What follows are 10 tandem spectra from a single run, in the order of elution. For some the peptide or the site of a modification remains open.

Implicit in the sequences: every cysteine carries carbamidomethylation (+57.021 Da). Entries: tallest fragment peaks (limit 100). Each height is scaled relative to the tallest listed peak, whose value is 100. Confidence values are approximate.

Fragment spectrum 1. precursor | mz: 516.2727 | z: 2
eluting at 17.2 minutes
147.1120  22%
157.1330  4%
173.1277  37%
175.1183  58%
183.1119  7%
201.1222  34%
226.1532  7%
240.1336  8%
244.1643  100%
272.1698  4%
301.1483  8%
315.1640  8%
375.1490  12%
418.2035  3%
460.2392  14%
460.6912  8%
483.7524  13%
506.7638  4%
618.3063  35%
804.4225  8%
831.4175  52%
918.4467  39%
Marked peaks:
- 147.1120: y1
- 173.1277: a2
- 183.1119: b2-H2O
- 201.1222: b2
- 226.1532: y2-H2O
- 240.1336: b3-H2O
- 244.1643: y2
- 301.1483: internal SGGV
- 315.1640: b4
- 375.1490: internal TGTD
- 460.2392: y4
- 618.3063: y6
- 831.4175: y9
- 918.4467: y10
Ranked matches:
1) LSGGVTGTDPK (confidence 95%)
Modified residues: none
Precursor mass error: +1.3 ppm
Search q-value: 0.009
Precursor neutral mass: 1030.531 Da

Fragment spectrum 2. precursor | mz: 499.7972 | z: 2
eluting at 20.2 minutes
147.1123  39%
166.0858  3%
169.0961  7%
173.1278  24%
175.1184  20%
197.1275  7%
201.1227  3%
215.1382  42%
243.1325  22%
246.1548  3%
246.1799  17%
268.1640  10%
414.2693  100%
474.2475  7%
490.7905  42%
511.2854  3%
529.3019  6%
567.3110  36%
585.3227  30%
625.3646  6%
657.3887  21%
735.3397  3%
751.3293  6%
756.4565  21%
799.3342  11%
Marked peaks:
- 147.1123: y1
- 169.0961: internal PA
- 215.1382: a2
- 243.1325: b2
- 246.1799: y2
- 268.1640: internal PAV
- 414.2693: y4
- 490.7905: precursor-H2O++
- 511.2854: y5-H2O
- 567.3110: b5-H2O
- 585.3227: b5
- 657.3887: y6
- 756.4565: y7
Ranked matches:
1) ELVKDPAVK (confidence 95%)
Modified residues: none
Precursor mass error: -0.9 ppm
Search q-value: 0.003
Precursor neutral mass: 997.580 Da

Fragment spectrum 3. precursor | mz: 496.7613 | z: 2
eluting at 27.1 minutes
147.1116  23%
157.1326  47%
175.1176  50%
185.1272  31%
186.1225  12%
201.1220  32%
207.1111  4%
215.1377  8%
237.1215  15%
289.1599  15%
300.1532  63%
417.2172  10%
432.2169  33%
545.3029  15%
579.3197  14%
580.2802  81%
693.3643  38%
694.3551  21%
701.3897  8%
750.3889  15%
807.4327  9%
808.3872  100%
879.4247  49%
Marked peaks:
- 157.1326: a2
- 175.1176: y1
- 185.1272: b2
- 289.1599: y2
- 300.1532: b3
- 417.2172: y3
- 693.3643: y5
- 808.3872: y6
- 879.4247: y7
Ranked matches:
1) IADYIQNR (confidence 90%)
Modified residues: none
Precursor mass error: -0.7 ppm
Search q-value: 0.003
Precursor neutral mass: 991.508 Da

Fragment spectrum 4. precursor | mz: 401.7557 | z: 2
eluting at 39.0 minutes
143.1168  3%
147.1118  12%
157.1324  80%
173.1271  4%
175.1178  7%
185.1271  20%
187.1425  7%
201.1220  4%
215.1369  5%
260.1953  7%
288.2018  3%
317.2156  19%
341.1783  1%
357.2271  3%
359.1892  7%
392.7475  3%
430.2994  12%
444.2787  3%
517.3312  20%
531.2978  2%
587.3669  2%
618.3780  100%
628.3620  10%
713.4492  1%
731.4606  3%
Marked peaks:
- 147.1118: y1
- 157.1324: a2
- 173.1271: internal SL-CO
- 185.1271: b2
- 187.1425: internal LT-CO
- 201.1220: internal SL
- 215.1369: internal LT
- 260.1953: y2
- 317.2156: y3
- 357.2271: y7-H2O++
- 359.1892: internal TSLG
- 392.7475: precursor-H2O++
- 430.2994: y4
- 517.3312: y5
- 618.3780: y6
- 713.4492: y7-H2O
- 731.4606: y7
Ranked matches:
1) ALTSLGLK (confidence 99%)
Modified residues: none
Precursor mass error: +1.0 ppm
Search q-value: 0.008
Precursor neutral mass: 801.497 Da

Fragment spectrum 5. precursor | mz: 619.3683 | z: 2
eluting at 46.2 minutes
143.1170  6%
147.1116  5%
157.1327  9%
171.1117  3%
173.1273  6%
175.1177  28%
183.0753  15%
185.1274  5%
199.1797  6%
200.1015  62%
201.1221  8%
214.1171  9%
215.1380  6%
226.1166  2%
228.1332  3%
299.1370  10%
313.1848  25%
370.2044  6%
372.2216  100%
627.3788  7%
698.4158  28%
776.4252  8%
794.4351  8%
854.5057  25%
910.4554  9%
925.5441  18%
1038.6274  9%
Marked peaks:
- 143.1170: internal VA-CO
- 147.1116: y1
- 157.1327: internal LA-CO
- 171.1117: internal VA
- 183.0753: b2-NH3
- 185.1274: internal LA
- 200.1015: b2
- 201.1221: y2-NH3
- 214.1171: internal AAA
- 226.1166: internal PGA
- 228.1332: internal AGV
- 313.1848: b3
- 370.2044: internal QLAG
- 372.2216: y4
- 627.3788: y7
- 698.4158: y8
- 854.5057: y10
- 925.5441: y11
- 1038.6274: y12
Ranked matches:
1) AQLAGVAAAIPGAK (confidence 98%)
Modified residues: none
Precursor mass error: +2.4 ppm
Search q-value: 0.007
Precursor neutral mass: 1236.722 Da

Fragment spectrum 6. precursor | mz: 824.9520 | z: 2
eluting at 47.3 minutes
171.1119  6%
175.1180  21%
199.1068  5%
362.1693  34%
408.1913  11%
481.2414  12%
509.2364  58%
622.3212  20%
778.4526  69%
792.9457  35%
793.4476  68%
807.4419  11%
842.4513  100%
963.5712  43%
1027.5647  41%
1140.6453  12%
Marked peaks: none
Ranked matches: unidentified
Precursor neutral mass: 1647.889 Da

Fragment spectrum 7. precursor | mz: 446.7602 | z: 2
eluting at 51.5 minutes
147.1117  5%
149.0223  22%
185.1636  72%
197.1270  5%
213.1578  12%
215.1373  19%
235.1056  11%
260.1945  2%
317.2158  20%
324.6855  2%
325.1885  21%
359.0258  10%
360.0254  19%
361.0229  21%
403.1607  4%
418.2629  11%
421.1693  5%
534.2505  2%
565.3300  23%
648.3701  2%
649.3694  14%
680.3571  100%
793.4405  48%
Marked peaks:
- 147.1117: y1
- 185.1636: a2
- 213.1578: b2
- 260.1945: y2
- 418.2629: y4
- 421.1693: internal DFAS
- 565.3300: y5
- 680.3571: y6
- 793.4405: y7
Ranked matches:
1) VLDFASLK (confidence 95%)
Modified residues: none
Precursor mass error: -0.8 ppm
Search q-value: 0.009
Precursor neutral mass: 891.506 Da

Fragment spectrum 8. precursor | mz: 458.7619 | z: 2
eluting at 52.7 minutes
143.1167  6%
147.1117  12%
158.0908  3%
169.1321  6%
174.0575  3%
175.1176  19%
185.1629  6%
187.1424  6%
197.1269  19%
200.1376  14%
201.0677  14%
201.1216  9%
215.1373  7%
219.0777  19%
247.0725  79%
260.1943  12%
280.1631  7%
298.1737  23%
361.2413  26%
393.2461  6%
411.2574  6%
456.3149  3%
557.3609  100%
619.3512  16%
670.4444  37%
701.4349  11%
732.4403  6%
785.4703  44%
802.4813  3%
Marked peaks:
- 147.1117: y1
- 169.1321: internal PV-CO
- 187.1424: internal TL-CO
- 197.1269: internal PV
- 201.1216: internal VT
- 215.1373: internal TL
- 219.0777: a2
- 247.0725: b2
- 260.1943: y2
- 280.1631: internal PVT-H2O
- 298.1737: internal PVT
- 361.2413: y3
- 411.2574: internal LPVT
- 557.3609: y5
- 670.4444: y6
- 785.4703: y7
Ranked matches:
1) MDLPVTLK (confidence 95%)
Modified residues: none
Precursor mass error: -0.8 ppm
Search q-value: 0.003
Precursor neutral mass: 915.509 Da

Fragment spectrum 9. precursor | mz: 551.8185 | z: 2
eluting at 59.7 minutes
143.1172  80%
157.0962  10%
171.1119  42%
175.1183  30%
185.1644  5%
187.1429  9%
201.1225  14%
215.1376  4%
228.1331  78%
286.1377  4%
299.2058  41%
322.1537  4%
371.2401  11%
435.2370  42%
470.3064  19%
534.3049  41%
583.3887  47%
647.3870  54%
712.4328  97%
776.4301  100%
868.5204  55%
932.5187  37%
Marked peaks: none
Ranked matches: no reliable match
Precursor neutral mass: 1101.622 Da

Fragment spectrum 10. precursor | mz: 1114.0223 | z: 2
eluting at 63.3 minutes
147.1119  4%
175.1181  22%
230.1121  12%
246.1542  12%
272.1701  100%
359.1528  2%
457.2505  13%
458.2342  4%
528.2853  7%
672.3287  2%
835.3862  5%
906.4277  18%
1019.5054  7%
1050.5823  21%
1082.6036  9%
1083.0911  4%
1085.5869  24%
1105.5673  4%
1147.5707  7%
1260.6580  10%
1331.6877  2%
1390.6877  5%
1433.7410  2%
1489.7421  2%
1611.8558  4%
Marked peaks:
- 175.1181: y1
- 230.1121: b2
- 272.1701: y2
- 359.1528: b3
- 672.3287: y6
- 835.3862: y7
- 906.4277: y8
- 1019.5054: y9
- 1147.5707: y10
- 1260.6580: y11
- 1331.6877: y12
Ranked matches:
1) TQETDGYTAIQIAYGDIDPR (confidence 90%)
Modified residues: none
Precursor mass error: -6.3 ppm
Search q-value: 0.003
Precursor neutral mass: 2226.030 Da

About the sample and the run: Dental calculus demineralised and proteins extracted by SP3 modified for calculus, trypsin digestion; nanoLC on C18 HSS T3 column, Q Exactive or Q Exactive HF, data-dependent top-12 HCD. Sample details: organism: Homo sapiens; material: dental calculus (archaeological); extract: SP3 protein extraction, trypsin digest. The digest was prepared with trypsin.